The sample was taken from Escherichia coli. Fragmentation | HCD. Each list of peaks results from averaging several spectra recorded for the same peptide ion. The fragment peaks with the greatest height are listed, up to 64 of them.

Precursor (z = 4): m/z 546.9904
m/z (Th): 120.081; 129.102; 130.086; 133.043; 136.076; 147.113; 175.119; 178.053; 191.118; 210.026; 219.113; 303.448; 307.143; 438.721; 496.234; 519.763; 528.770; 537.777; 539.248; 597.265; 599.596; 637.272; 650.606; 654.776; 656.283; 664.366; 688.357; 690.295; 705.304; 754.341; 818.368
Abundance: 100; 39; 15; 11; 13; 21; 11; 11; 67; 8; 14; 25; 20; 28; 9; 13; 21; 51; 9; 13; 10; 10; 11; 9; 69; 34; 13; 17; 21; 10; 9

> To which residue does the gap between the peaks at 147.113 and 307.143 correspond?
That is a gap of 160.030, so it matches cysteine (C) with carbamidomethylation (residue mass 160.031).

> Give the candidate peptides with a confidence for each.
1. AFGNC[+57.0215]QKADSDDNRAVEC[+57.0215]K	almost certain, 99%

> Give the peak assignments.
147.11 (y_1) | 307.14 (y_2) | 438.72 (y_7(2+)) | 496.23 (y_8(2+)) | 597.27 (y_10(2+)) | 654.78 (y_11(2+)) | 690.30 (y_12(2+)) | 754.34 (y_13(2+)) | 818.37 (y_14(2+)) | 637.27 (y_16(3+)) | 656.28 (y_17(3+)) | 705.30 (y_18(3+)) | 219.11 (b_2) | 129.10 (y_1-H2O) | 130.09 (y_1-NH3) | 191.12 (a_2) | 120.08 (immonium F) | 133.04 (immonium C(cam))

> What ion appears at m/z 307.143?
m/z 307.143 is y_2: the last 2 residues (CK), charge 1+.

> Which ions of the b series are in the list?
b2.

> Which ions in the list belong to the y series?
y1, y2, y7, y8, y10, y11, y12, y13, y14, y16, y17 and y18.